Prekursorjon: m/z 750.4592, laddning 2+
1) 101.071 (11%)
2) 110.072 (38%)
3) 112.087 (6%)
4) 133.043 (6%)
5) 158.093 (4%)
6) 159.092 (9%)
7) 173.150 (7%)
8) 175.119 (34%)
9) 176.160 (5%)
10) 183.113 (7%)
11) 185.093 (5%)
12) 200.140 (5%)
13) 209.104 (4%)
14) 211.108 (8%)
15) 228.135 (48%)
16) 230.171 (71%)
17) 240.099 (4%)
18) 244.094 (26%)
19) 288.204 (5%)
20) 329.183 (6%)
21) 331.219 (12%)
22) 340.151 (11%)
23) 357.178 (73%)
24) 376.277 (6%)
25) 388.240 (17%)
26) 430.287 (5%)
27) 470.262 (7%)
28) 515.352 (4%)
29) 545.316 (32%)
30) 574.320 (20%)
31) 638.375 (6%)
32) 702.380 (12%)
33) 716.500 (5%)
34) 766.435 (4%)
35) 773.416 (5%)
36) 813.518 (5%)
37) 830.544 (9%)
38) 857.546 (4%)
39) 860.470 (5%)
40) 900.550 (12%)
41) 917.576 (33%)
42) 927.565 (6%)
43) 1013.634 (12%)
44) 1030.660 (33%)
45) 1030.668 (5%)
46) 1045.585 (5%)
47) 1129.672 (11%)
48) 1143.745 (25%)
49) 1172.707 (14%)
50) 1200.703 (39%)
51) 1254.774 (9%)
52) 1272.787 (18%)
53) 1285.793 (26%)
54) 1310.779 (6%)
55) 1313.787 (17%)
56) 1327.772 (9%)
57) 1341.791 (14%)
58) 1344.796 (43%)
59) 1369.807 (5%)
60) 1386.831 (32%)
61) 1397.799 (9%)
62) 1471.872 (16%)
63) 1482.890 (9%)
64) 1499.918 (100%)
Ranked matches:
1. INEILSNALK[TMT6plex]R - confident, 99%
PTMs: a TMT 6/10/11-plex tag on K10
Chemical formula: C63[13C]4H119N18[15N]O19
Calculated monoisotopic mass: 1498.9034 Da
Intensity explained: 54%
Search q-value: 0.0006
Source protein: Heterogeneous nuclear ribonucleoprotein M (HNRNPM, P52272)
Species: Homo sapiens
Precursor neutral mass: 1498.904 Da
Stretches of unproven order: A8-K10
Interpreted peaks: y(1) +R (175.119) | y(4) +ALK[TMT6plex] (716.500) | y(5) +N (830.544) | y(6) +S (917.576) | y(7) +L (1030.660) | y(8) +I (1143.745) | y(9) +E (1272.787) | y(10) +N (1386.831) | b(2) +IN (228.135) | b(3) +E (357.178) | b(4) +I (470.262) | y(1)-NH3 (158.093) | y(2)-NH3 (515.352) | y(5)-NH3 (813.518) | y(6)-NH3 (900.550) | y(7)-NH3 (1013.634) | y(9)-H2O (1254.774) | y(10)-NH3 (1369.807) | b(2)-NH3 (211.108) | b(3)-NH3 (340.151) | a(2) (200.140) | a(3) (329.183) | p (1499.918) | R-NH3 immonium (112.087) | whole tag (230.171)

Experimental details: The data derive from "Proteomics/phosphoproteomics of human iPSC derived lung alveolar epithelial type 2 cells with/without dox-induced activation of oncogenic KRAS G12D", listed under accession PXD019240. The material is from Homo sapiens. Recorded for this sample: strain: iPSC line with NKX2-1 GFP and SFTPC tdTomato reporters; material: iPSC-derived alveolar epithelial type 2 cells; genotype: doxycycline-inducible KRAS G12D in AAVS1; extract: whole proteome; tmt mix: doxycycline vs vehicle. Protease for the digest: trypsin. Instrument for these spectra: Q Exactive HF-X. The peak lists were processed by MaxQuant, which moves fragments of known charge to their 1+ m/z.